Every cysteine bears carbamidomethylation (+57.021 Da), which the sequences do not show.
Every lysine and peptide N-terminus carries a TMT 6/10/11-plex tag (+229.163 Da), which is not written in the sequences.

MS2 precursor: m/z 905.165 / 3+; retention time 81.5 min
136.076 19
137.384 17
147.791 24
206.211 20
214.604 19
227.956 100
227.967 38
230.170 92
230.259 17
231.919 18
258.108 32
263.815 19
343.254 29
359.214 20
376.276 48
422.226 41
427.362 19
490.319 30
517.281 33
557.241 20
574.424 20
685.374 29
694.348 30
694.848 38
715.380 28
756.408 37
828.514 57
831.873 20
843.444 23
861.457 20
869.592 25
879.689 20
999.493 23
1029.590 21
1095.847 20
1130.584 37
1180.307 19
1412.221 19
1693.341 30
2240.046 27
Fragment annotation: 376.276 -> y1, 490.319 -> y2, 828.514 -> y6, 1029.590 -> y8, 517.281 -> b3, 685.374 -> b5, 756.408 -> b6, 843.444 -> b7, 1130.584 -> b10, 999.493 -> b9-H2O, 230.170 -> tag ion
Proposed peptide: SAEPAASSSLQELLANSPGALNK (confidence 0.90)
Mods: only the fixed ones
Elemental formula: C111[13C]8H199N29[15N]2O40
Calculated mass: 2712.4700 Da
Share of listed intensity explained: 36%
Bonds covered: 9 of 22
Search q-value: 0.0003

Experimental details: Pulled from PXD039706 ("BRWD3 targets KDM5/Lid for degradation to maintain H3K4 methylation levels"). Organism: Drosophila melanogaster. Sample details: material: embryos; time: 18-24 h after egg laying; extract: anti-HA immunoprecipitation; mixed conditions: BRWD3-HA IP and Oregon-R control IP, 3 replicates each. The enzyme used for digestion was trypsin. Fragmentation by HCD; spectra measured on Orbitrap Fusion.